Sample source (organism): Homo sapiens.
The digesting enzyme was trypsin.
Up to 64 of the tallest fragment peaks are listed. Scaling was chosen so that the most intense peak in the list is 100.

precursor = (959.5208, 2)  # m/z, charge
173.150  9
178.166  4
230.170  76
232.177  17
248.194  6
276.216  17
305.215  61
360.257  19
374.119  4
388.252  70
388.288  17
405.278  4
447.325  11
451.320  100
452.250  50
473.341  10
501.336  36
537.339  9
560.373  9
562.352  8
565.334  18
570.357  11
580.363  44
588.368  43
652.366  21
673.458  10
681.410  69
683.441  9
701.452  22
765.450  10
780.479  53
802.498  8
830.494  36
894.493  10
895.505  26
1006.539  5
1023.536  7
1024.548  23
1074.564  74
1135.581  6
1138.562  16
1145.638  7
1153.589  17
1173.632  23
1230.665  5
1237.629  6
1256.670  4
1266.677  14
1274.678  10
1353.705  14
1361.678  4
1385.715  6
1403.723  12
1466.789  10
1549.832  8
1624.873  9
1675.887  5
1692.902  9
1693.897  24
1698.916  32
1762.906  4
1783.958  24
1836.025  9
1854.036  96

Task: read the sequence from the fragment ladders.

The precursor ion at m/z 959.5208 carries charge 2+, so its neutral mass is 1917.027 Da.

For the y series, read from the C-terminus and start from water plus a proton (19.018):
y1 451.320: +432.302 = K(+304.21)
y2 580.363: +129.043 = E
y3 681.410: +101.047 = T
y4 780.479: +99.069 = V
y5 895.505: +115.026 = D
y6 1024.548: +129.043 = E
y7 1153.589: +129.041 = E
y8 1266.677: +113.088 = L/I
y9 1353.705: +87.028 = S
y10 1466.789: +113.084 = L/I
What is left from the last y ion to MH+: 451.25 = M(+15.99) with the terminal +304.21

The b series goes from the N-terminus, and its starting value is a proton (1.007):
b1 452.250: +451.243 = M(+15.99) with the terminal +304.21
b2 565.334: +113.084 = L/I
b3 652.366: +87.032 = S
b4 765.450: +113.084 = L/I
b5 894.493: +129.043 = E
b6 1023.536: +129.043 = E
b7 1138.562: +115.026 = D
b8 1237.629: +99.067 = V
From the last b ion to the whole peptide (MH+, less water): 662.39 = unidentified residues

Sequence matched: [+304.2071]-M[+15.9949]LSLEEDVTEK[+304.2071] (theoretical mass 1917.026 Da). Caveat: nothing in these steps tells L from I.

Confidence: 99%
Peak assignments: 305.22 -> whole tag; 374.12 -> EED internal; 451.32 -> y1; 452.25 -> b1; 501.34 -> b2-64; 537.34 -> a2; 562.35 -> y2-18; 565.33 -> b2; 580.36 -> y2; 588.37 -> b3-64; 652.37 -> b3; 681.41 -> y3; 701.45 -> b4-64; 765.45 -> b4; 780.48 -> y4; 830.49 -> b5-64; 894.49 -> b5; 895.51 -> y5; 1006.54 -> y6-18; 1023.54 -> b6; 1024.55 -> y6; 1074.56 -> b7-64; 1135.58 -> y7-18; 1138.56 -> b7; 1153.59 -> y7; 1173.63 -> b8-64; 1237.63 -> b8; 1266.68 -> y8; 1274.68 -> b9-64; 1353.71 -> y9; 1403.72 -> b10-64; 1466.79 -> y10